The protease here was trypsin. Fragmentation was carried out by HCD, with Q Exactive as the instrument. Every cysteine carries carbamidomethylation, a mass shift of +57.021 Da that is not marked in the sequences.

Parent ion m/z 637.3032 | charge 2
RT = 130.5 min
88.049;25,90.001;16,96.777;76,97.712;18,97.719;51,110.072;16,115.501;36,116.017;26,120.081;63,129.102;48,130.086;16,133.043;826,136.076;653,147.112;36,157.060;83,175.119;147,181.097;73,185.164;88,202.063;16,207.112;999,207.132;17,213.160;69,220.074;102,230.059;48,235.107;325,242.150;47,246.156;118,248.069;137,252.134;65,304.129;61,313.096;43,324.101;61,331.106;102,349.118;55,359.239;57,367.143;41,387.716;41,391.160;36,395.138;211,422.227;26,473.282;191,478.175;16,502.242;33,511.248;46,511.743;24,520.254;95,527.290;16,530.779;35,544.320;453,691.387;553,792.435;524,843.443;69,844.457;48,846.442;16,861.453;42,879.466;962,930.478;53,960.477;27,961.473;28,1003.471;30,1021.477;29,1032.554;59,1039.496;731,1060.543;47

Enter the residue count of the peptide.
It contains 11 residues.

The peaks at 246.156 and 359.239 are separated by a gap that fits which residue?
Subtraction gives 113.083, which matches the residue mass of leucine or isoleucine (L/I) (113.084).

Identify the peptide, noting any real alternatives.
  AYCSTFANLAR: 0.99

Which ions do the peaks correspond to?
175.119 (y1), 246.156 (y2), 359.239 (y3), 473.282 (y4), 544.320 (y5), 691.387 (y6), 792.435 (y7), 879.466 (y8), 1039.496 (y9), 520.254 (y9^2), 235.107 (b2), 395.138 (b3), 527.290 (y5-NH3), 387.716 (y7-H2O^2), 861.453 (y8-H2O), 1021.477 (y9-H2O), 511.248 (y9-H2O^2), 511.743 (y9-NH3^2), 207.112 (a2), 367.143 (a3), 220.074 (int CS-CO), 230.059 (int CS-H2O), 248.069 (int CS), 324.101 (int YC), 331.106 (int CST-H2O), 349.118 (int CST), 120.081 (F immonium), 133.043 (C(cam) immonium), 136.076 (Y immonium)

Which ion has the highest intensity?
m/z 207.112 represents a2, namely the first 2 residues (AY), charge 1+, minus CO.

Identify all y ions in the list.
y1, y2, y3, y4, y5, y6, y7, y8 and y9.

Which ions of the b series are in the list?
b2 and b3.